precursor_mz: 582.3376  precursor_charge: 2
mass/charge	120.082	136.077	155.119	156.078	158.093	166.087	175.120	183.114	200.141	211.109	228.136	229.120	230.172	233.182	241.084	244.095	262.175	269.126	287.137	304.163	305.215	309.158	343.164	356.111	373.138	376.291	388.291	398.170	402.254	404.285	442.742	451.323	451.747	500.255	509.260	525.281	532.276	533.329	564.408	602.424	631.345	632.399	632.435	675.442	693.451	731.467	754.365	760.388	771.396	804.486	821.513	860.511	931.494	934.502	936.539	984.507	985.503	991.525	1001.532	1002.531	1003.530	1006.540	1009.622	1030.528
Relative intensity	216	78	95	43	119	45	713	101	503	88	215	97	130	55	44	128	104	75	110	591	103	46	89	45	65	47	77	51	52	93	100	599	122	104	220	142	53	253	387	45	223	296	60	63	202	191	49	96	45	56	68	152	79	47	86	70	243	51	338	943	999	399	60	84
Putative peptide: (tmtpro)-VEVVEER (secure, 99%)
Modifications: a TMTpro tag on the N-terminus; Formula: C44[13C]7H87N11[15N]2O17; Error: +7.6 ppm; Explained intensity: 27%; Bond coverage: 6 of 6; Protein: Major vault protein (Mvp, Q9EQK5); Organism: Mus musculus; Observed mass: 1162.661 Da; Order taken from the database: none
Fragment ions:
y(1)-NH3+: 158.093
y(1)+: 175.120
y(2)-NH3+: 287.137
y(2)+: 304.163
cleaved tag: 305.215
a(1)+: 376.291
b(1)+: 404.285
y(4)+: 532.276
b(2)+: 533.329
y(5)+: 631.345
b(3)+: 632.399
b(4)+: 731.467
y(6)+: 760.388
b(5)+: 860.511

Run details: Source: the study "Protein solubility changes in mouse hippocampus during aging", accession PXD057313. Origin (species): Mus musculus. Recorded for this sample: run type: fraction series; material: hippocampus; fraction: 20. Proteins were subjected to digestion with trypsin. How were the spectra acquired? On Orbitrap Exploris 480, using HCD.